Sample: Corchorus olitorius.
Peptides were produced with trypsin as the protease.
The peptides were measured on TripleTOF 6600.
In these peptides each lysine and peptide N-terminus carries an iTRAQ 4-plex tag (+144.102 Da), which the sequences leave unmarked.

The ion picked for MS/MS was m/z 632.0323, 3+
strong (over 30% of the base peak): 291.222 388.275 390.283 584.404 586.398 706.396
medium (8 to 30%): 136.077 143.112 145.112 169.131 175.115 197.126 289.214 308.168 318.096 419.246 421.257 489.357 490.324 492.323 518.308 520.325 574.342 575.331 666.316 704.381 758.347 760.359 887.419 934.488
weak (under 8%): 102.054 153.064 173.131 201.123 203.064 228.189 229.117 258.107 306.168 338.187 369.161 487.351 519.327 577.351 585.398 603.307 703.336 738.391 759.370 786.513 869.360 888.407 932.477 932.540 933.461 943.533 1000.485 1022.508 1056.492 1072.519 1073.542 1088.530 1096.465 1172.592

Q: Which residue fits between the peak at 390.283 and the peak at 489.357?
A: Delta = 99.074; match: valine (V) (residue mass 99.068).

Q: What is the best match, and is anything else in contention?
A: YLVGEIDSSTVPVVK
How sure: 99%
Alternative assignments: none close

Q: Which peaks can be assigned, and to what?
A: 102.054 = imm(E) | 136.077 = imm(Y) | 145.112 = cleaved tag | 169.131 = VP-CO internal | 173.131 = TV-CO internal | 197.126 = VP internal | 201.123 = TV internal | 203.064 = DS internal | 229.117 = ID internal | 291.222 = y1 | 308.168 = b1 | 390.283 = y2 | 421.257 = b2 | 489.357 = y3 | 492.323 = a3 | 520.325 = b3 | 577.351 = b4 | 586.398 = y4 | 706.396 = b5 | 786.513 = y6 | 934.488 = b7 | 943.533 = y8-NH3

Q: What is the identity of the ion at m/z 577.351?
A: m/z 577.351 corresponds to b4, i.e. the first 4 residues (YLVG), charge 1+.

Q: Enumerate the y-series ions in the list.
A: y1, y2, y3, y4 and y6.

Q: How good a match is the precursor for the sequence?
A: The theoretical value, m/z 632.0307, yields a relative error of +2.5 ppm.